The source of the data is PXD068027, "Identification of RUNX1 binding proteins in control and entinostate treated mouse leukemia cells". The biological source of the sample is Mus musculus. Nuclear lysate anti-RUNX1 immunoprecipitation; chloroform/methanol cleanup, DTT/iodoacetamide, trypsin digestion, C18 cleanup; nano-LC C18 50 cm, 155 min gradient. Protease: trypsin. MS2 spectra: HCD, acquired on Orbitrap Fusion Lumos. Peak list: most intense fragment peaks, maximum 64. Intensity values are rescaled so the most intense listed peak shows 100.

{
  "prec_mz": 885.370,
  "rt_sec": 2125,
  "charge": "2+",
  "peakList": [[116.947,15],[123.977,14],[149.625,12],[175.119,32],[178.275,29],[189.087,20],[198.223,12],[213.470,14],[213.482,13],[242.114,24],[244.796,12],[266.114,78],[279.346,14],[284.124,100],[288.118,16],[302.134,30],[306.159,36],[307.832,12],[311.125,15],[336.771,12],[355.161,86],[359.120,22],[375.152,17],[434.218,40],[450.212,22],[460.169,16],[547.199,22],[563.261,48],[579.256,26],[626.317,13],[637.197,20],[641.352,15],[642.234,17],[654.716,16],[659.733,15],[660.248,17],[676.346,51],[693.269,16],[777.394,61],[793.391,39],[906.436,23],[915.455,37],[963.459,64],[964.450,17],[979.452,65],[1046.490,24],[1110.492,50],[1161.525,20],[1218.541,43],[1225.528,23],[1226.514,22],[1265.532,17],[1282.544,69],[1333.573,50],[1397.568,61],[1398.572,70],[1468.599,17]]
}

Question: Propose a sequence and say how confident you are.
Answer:
#1 [+42.0106]-ASTADGDM[+15.9949]GETLEQMR: 99%

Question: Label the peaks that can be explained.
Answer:
175.119  y1
189.087  int ST
284.124  b3-H2O
288.118  int TAD
302.134  b3
306.159  y2
355.161  b4-H2O
359.120  int ADGD
375.152  int STAD
434.218  y3
563.261  y4
642.234  b7-H2O
660.248  b7
676.346  y5
777.394  y6
906.436  y7
963.459  y8
1046.490  y9-CH4SO
1110.492  y9
1161.525  y10-CH4SO
1218.541  y11-CH4SO
1225.528  y10
1282.544  y11
1333.573  y12-CH4SO
1397.568  y12
1398.572  y12+i
1468.599  y13

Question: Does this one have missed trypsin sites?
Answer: None.

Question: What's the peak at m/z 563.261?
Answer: You are looking at y4 at m/z 563.261, which corresponds to the last 4 residues (EQMR), charge 1+.